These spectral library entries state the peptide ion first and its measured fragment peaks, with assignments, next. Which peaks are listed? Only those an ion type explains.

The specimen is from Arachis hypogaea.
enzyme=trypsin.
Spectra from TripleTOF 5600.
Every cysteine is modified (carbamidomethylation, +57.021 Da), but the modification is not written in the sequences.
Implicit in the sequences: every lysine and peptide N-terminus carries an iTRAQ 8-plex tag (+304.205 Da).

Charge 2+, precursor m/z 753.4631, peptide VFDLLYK
136.0730 443 immonium Y
305.2118 421 whole tag
404.2816 860 b1
451.3100 999 y1
666.3842 743 b3
727.4765 213 y3
779.4509 618 b4
955.5815 243 y5
Conf.: high

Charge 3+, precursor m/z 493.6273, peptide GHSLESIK
110.0694 636 immonium H
250.1478 400 b2++
305.2121 117 whole tag
341.2014 113 b4-H2O++
362.2309 953 b1
451.3168 999 y1
471.2952 139 a2
499.2917 218 b2
558.3231 185 a3
564.3952 181 y2
568.3094 455 b3-H2O
586.3163 702 b3
651.4307 361 y3
780.4889 208 y4
828.4425 197 b5
897.4702 77 b6-H2O
915.4843 146 b6
Conf.: very high

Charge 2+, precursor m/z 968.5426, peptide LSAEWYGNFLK
136.0734 24 immonium Y
418.2950 98 b1
451.3102 131 y1
487.3097 32 b2-H2O
505.3208 39 b2
576.3546 35 b3
705.4125 40 b4
863.4956 42 a5
882.5319 34 y5
891.4868 31 b5
960.0369 29 parent-NH3++
1111.5870 27 b7
1355.6611 23 b9-NH3
1936.0634 999 parent
Conf.: very high